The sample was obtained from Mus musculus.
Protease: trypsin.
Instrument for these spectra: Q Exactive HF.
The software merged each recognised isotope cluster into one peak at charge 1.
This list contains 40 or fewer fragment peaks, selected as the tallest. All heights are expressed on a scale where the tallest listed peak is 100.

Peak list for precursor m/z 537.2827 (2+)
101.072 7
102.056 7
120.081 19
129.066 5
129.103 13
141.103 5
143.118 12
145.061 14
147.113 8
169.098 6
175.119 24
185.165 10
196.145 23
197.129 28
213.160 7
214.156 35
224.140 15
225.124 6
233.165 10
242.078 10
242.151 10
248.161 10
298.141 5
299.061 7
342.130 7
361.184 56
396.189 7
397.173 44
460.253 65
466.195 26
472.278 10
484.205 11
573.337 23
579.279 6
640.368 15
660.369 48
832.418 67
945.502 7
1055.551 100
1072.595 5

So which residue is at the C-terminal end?
Arginine, written R.

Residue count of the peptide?
Its length is 9 residues.

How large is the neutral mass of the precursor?
1072.551 Da [(m/z − 1.00728) × 2].

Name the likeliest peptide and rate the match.
QLD[+57.0215]SIVGER - probable, 90%

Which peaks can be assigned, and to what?
832.418 = y7 | 460.253 = y4 | 361.184 = y3 | 660.369 = y6 | 397.173 = b3-NH3 | 214.156 = a2 | 175.119 = y1 | 573.337 = y5 | 224.140 = b2-H2O | 484.205 = b4-NH3 | 242.151 = b2 | 185.165 = internal IV-CO | 945.502 = y8 | 101.072 = a1 | 213.160 = internal IV | 102.056 = imm. E | 396.189 = b3-H2O | 225.124 = b2-NH3

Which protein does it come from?
Keratin, type II cytoskeletal 5 (KRT5, P13647, Homo sapiens), residues 229 to 237; the same sequence is also encoded elsewhere (other genes: 1).

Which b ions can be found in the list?
b2.

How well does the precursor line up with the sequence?
The m/z calculates to 537.2829, so the error is -0.4 ppm.

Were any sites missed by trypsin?
Missed sites: 0.